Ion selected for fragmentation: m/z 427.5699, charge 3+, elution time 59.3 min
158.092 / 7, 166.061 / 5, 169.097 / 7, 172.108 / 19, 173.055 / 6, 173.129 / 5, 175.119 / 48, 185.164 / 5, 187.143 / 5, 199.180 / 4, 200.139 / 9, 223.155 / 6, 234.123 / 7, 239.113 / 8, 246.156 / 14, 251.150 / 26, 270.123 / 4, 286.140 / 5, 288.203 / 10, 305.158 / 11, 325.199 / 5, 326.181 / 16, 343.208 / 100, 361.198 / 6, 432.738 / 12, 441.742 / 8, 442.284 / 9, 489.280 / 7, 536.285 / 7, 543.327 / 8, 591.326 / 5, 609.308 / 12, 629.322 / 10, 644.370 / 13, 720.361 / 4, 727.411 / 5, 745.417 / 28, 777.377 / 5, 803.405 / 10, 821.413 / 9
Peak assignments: 175.119: y1 +R | 246.156: y2 +A | 343.208: y3 +P | 172.108: y3++ | 543.327: y5 +TV | 644.370: y6 +T | 745.417: y7 +T | 441.742: y8++ +H | 173.055: b2 +DG | 286.140: b3 +I | 536.285: b5 +LH | 158.092: y1-NH3 | 325.199: y3-H2O | 326.181: y3-NH3 | 727.411: y7-H2O | 432.738: y8-H2O++ | 489.280: y9-H2O++ | 720.361: b7-H2O | 821.413: b8-H2O | 169.097: int PA | 223.155: int LH-CO | 239.113: int HT | 251.150: int LH
Proposed sequence: DGILHTTTVPAR
ID confidence: secure
Modified residues: none; Formula: C55H93N17O18; Error: -0.5 ppm; Bonds covered: 9 of 11; Protein match: N5-carboxyaminoimidazole ribonucleotide synthase (purK, Q5LV10)

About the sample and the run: Species listed for the study: Alteromonas macleodii and Ruegeria pomeroyi DSS-3. enzyme=trypsin. Spectrometer: Orbitrap Fusion.